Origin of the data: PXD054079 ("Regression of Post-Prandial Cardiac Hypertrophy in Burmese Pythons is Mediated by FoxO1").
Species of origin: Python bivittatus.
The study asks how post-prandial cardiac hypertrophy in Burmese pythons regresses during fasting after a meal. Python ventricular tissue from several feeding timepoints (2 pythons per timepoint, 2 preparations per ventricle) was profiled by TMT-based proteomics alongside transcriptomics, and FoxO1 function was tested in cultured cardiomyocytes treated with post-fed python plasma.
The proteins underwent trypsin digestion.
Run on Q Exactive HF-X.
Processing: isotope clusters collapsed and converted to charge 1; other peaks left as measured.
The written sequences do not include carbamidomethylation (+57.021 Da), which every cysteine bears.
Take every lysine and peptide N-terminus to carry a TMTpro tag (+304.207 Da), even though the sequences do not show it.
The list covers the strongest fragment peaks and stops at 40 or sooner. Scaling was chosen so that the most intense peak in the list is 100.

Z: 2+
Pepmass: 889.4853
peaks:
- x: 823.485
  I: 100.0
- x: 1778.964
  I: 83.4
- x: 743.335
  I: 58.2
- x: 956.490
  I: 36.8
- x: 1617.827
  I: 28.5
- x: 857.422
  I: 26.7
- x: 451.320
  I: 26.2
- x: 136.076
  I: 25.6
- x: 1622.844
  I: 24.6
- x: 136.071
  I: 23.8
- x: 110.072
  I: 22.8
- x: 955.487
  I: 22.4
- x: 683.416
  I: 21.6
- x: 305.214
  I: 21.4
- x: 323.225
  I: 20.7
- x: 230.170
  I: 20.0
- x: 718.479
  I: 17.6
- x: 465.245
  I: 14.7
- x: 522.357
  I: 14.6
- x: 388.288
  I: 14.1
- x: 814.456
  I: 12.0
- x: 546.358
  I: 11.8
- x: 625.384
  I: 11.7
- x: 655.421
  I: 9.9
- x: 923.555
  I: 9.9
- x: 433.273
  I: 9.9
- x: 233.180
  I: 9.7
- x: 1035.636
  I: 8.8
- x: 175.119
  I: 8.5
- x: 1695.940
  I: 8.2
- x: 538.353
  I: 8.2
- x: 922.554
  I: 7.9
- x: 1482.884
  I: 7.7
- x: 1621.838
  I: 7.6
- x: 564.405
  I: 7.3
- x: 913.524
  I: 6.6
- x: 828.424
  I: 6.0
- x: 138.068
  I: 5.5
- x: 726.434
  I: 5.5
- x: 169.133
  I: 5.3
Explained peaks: y1 +K 451.320 | y2 +S 538.353 | y3 +S 625.384 | y4 +T 726.434 | y5 +P 823.485 | y6 +V 922.554 | y7 +I 1035.636 | b1 +C 465.245 | b3 +YD 743.335 | b5 +IV 955.487 | imm. Y 136.076 | tag ion 305.214
Ranking: {"CYDIVPTSSK": "99%"}
Monoisotopic mass: 1776.9577 Da; Error: -0.9 ppm; Explained intensity: 39%; Bond coverage: 8 of 9; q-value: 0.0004; Source protein: 5'-AMP-activated protein kinase subunit gamma-2 isoform X1 (LOC103062096, A0A9F5MZ43); Residues: 108-117; Taxon: Python bivittatus